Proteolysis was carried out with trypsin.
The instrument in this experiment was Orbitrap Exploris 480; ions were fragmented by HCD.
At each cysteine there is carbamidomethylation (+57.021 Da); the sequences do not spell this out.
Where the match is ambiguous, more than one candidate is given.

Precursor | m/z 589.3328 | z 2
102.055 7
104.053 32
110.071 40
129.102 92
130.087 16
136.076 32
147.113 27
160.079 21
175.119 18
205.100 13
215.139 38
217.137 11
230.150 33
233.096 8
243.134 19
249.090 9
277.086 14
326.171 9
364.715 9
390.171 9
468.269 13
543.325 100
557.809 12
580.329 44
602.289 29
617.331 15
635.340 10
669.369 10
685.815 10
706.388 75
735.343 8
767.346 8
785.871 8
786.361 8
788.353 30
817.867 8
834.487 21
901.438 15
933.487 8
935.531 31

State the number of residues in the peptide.
10 residues in total.

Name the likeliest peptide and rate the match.
ELTKYPVATR
Reliability: very high, 99%

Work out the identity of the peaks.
{"a1": 102.055, "Y immonium": 136.076, "y1": 175.119, "a2": 215.139, "int(TK)": 230.150, "b2": 243.134, "b3-H2O": 326.171, "y8^2": 468.269, "y5": 543.325, "precursor-H2O^2": 580.329, "b5-H2O": 617.331, "b5": 635.340, "y6": 706.388, "y7": 834.487, "y8": 935.531}

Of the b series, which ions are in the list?
b2 and b5.

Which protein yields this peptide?
Fumarate hydratase class I (DWX27_11400, A0AAQ0LSI1, Bacteroides intestinalis), residues 374 to 383 (not unique: other genes encoding it, 5).

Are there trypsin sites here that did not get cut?
Missed sites: 1, after K4.